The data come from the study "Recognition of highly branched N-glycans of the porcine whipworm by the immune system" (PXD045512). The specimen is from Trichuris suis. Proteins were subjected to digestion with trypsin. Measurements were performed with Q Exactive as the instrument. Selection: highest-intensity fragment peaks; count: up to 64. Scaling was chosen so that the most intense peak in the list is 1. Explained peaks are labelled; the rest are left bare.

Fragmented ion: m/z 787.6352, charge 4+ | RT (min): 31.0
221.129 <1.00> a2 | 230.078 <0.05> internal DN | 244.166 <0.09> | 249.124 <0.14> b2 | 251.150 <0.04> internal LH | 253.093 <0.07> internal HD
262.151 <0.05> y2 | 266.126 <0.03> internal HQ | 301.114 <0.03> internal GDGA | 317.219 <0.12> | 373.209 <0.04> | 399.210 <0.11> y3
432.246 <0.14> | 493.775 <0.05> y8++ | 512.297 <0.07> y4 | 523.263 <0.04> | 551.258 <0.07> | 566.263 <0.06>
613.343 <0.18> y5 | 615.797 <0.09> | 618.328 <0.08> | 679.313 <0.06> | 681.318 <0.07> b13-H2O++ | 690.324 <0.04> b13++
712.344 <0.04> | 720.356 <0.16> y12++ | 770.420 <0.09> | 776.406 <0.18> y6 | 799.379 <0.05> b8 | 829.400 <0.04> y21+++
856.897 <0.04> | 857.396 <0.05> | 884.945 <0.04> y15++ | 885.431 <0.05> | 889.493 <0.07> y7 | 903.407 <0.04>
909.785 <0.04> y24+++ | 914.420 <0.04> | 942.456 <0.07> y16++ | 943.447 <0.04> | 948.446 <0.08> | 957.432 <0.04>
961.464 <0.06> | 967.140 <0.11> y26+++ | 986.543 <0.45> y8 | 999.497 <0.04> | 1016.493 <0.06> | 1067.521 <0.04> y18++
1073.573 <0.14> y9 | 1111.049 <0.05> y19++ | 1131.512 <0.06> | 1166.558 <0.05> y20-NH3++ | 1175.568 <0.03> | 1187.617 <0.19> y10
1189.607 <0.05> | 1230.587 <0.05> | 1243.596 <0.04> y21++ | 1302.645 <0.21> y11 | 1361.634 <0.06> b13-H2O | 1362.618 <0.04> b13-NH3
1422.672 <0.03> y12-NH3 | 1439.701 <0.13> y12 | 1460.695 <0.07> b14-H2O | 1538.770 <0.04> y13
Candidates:
#1 TFGDGALHQSHIDVMVHDNSPLYTIHSR 99%
Modified residues: none | Elemental formula: C137H207N41O43S | Calculated monoisotopic mass: 3146.4992 Da | Intensity explained: 72% | Protein match: Uncharacterized protein (M513_01126, A0A085MKZ7) | Position in protein: 193-220 | Organism: Trichuris suis | Measured neutral mass: 3146.512 Da